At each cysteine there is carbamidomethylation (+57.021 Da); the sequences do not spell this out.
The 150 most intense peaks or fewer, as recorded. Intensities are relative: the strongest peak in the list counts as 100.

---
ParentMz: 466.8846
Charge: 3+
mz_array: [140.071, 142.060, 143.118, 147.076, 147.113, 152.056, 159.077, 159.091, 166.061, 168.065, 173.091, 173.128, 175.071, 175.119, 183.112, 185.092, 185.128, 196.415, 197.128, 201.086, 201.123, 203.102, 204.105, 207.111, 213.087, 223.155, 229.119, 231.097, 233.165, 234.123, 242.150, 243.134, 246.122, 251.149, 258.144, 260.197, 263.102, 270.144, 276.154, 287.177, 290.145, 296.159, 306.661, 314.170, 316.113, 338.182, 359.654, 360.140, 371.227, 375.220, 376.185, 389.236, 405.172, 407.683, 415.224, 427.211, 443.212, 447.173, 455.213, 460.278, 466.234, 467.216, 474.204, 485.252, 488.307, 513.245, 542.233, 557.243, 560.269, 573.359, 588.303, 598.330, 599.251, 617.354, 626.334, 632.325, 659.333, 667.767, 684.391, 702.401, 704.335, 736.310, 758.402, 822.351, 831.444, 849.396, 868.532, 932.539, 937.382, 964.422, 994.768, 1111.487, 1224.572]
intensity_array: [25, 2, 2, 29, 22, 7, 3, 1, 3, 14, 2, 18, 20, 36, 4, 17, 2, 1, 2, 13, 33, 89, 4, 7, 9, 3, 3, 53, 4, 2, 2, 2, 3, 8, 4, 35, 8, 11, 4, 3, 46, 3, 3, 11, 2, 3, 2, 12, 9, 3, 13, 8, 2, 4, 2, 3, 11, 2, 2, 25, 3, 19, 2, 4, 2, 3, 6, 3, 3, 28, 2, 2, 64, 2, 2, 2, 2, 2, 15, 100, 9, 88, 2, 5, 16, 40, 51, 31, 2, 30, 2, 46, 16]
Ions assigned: 175.12 y1; 290.15 y2; 405.17 y3; 542.23 y4; 599.25 y5; 736.31 y6; 849.40 y7; 964.42 y8; 1111.49 y9; 1224.57 y10; 175.07 b2; 263.10 y4-NH3++; 359.65 y6-H2O++; 474.20 y8-NH3++; 270.14 b3-H2O; 147.08 a2; 376.19 internal-LFD; 447.17 internal-HGHD; 513.25 internal-FDIH
Candidate sequences:
1. SSLFDIHGHDDR, probability 0.99
Formula: C59H87N19O21; Monoisotopic mass: 1397.6324 Da; Mass error: -0.3 ppm; Backbone bonds with an ion: 10 of 11

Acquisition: Sample origin: Caenorhabditis elegans. Conditions of this sample: material: whole worm lysate, RNA bait pulldown; time: gravid adult; medium: NGM plates with E. coli HB101. The protease here was trypsin. The instrument was Q Exactive. Fragment m/z values are singly charged equivalents where a charge could be assigned, and as recorded otherwise.